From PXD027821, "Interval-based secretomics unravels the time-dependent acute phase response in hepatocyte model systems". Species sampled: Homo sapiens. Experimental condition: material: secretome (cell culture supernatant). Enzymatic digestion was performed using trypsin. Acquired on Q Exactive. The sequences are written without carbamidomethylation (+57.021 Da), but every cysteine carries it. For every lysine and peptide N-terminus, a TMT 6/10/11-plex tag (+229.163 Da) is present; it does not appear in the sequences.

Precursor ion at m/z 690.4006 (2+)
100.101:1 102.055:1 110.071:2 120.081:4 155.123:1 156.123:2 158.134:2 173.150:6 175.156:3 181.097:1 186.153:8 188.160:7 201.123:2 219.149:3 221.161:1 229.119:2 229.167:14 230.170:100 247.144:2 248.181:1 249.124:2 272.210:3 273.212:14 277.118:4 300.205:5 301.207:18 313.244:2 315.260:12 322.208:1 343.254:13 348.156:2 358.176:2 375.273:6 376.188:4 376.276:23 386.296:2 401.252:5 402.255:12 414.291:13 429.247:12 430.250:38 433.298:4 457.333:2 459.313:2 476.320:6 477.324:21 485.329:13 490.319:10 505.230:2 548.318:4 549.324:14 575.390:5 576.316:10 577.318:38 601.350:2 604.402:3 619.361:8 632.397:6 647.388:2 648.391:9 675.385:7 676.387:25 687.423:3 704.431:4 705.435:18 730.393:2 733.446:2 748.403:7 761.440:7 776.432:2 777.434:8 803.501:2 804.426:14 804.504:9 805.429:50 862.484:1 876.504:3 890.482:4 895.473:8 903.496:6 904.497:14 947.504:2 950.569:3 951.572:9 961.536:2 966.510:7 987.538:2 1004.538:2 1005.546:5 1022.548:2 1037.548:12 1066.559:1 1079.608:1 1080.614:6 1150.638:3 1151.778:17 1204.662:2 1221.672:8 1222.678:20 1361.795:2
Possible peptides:
- IAAFEEGGK (almost certain, 99%)
PTMs: only the fixed ones | Formula: C57[13C]8H104N12[15N]2O18 | Precursor mass error: +0.3 ppm | Intensity explained: 33% | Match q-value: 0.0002 | Order taken from the database: none
Identified fragments: 102.055 is immonium E; 120.081 is immonium F; 230.170 is intact tag; 315.260 is a1; 343.254 is b1; 376.276 is y1; 386.296 is a2; 414.291 is b2; 433.298 is y2; 457.333 is a3; 485.329 is b3; 490.319 is y3; 601.350 is y4-H2O; 604.402 is a4; 619.361 is y4; 632.397 is b4; 730.393 is y5-H2O; 733.446 is a5; 748.403 is y5; 761.440 is b5; 862.484 is a6; 890.482 is b6; 895.473 is y6; 947.504 is b7; 966.510 is y7; 1037.548 is y8